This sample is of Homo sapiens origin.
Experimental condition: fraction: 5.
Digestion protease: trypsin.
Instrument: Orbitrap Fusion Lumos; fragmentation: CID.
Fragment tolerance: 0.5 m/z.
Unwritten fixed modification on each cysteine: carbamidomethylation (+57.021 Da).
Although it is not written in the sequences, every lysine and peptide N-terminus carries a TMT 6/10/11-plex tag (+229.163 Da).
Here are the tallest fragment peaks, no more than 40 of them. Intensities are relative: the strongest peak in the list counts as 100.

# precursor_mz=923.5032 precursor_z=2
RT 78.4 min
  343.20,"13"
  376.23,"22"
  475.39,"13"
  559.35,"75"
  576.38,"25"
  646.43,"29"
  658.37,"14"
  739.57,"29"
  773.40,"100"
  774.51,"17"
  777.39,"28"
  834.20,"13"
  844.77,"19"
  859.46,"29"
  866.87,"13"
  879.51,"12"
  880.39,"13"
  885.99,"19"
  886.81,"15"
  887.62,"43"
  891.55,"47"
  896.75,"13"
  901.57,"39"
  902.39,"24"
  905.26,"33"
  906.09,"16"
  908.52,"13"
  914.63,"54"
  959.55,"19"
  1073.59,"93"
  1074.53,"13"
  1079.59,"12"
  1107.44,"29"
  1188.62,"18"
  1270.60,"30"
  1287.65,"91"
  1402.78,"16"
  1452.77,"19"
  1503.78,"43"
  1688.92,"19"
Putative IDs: {"ITDVDNGYYTVK": "almost certain, 99%"}
Formula: C78[13C]8H134N16[15N]2O26 | Calculated mass: 1844.9926 Da | Precursor error: -0.4 ppm | Bonds covered: 10 of 11 | From protein: Zinc finger CCCH-type with G patch domain-containing protein (ZGPAT, Q8N5A5) | Measured neutral mass: 1844.992 Da
Peak identities: y1 = 376.23, y2 = 475.39, y3 = 576.38, y4 = 739.57, y6 = 959.55, y7 = 1073.59, y8 = 1188.62, y9 = 1287.65, y10 = 1402.78, y11 = 1503.78, b1 = 343.20, b3 = 559.35, b4 = 658.37, b5 = 773.40, b6 = 887.62, b8 = 1107.44, b9 = 1270.60, b11-18 = 1452.77, a6 = 859.46, a8 = 1079.59, precursor-18^2 = 914.63, b5 13C = 774.51, y7 13C = 1074.53